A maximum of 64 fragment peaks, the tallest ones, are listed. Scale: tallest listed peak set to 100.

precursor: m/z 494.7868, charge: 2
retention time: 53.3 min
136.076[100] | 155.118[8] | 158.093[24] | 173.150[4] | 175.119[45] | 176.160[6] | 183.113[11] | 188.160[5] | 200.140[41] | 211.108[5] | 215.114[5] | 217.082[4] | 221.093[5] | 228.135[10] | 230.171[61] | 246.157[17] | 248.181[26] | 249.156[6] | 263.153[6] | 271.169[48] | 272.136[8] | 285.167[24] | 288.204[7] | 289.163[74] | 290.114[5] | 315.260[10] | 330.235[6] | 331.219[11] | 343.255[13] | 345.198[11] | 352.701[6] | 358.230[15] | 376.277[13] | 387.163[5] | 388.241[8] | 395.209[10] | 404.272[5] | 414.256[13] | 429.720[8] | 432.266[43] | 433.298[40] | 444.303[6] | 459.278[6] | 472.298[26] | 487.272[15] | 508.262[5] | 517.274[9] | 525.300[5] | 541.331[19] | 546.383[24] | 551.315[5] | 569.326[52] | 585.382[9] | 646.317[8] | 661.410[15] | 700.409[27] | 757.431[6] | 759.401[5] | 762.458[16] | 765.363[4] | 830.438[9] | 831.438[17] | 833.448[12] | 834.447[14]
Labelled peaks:
ion	m/z
y1-NH3	158.093
y1	175.119
y2-NH3	215.114
whole tag	230.171
y3-NH3	272.136
y3	289.163
a1	315.260
b1	343.255
y4-NH3	387.163
a2	444.303
b2	472.298
y5	517.274
b3	585.382
y6	646.317
b4	700.409
b5	757.431
Assignment: (tmt)-LELDGGR (confidence 99%)
Theoretical neutral mass: 987.5552 Da | Precursor mass error: +3.9 ppm | Bonds covered: 6 of 6 | Stretches of unproven order: none

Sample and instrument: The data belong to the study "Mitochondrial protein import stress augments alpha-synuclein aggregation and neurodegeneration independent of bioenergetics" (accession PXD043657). The origin of the sample is Mus musculus. Experimental condition: material: spinal cord, Triton X-100 insoluble fraction; extract: 0.5% Triton X-100 insoluble fraction. The enzyme used for digestion was trypsin. Instrument for these spectra: Orbitrap Fusion Lumos.